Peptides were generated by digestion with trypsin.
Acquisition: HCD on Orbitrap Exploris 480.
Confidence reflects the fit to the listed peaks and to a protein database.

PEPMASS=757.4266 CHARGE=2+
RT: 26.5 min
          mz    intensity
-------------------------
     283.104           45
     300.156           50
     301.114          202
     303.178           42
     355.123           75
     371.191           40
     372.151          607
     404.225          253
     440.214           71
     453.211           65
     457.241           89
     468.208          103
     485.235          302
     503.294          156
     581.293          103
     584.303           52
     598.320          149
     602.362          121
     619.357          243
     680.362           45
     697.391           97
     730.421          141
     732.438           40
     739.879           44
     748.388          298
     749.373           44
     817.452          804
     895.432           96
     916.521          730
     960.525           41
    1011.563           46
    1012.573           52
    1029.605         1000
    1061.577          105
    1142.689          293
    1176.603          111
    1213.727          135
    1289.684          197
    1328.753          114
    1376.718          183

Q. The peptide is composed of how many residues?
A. It contains 14 residues.

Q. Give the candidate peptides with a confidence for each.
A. NADAILVSQVVTQR [high]

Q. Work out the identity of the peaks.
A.
  283.104 b3-H2O
  300.156 internal DAI
  301.114 b3
  303.178 y2
  355.123 b4-NH3
  371.191 internal ADAI
  372.151 b4
  404.225 y3
  457.241 a5
  468.208 b5-NH3
  485.235 b5
  503.294 y4
  581.293 b6-NH3
  598.320 b6
  602.362 y5
  680.362 b7-NH3
  697.391 b7
  730.421 y6
  817.452 y7
  916.521 y8
  1012.573 y9-NH3
  1029.605 y9
  1142.689 y10
  1213.727 y11
  1328.753 y12
Likely also present: HSLDTNNIPFLSR, 2+, precursor 757.39. Ions: b4 453.211, y5 619.357, y6 732.438, b8 895.432, y8 960.525, y9 1061.577, y10 1176.603, y11 1289.684, y12 1376.718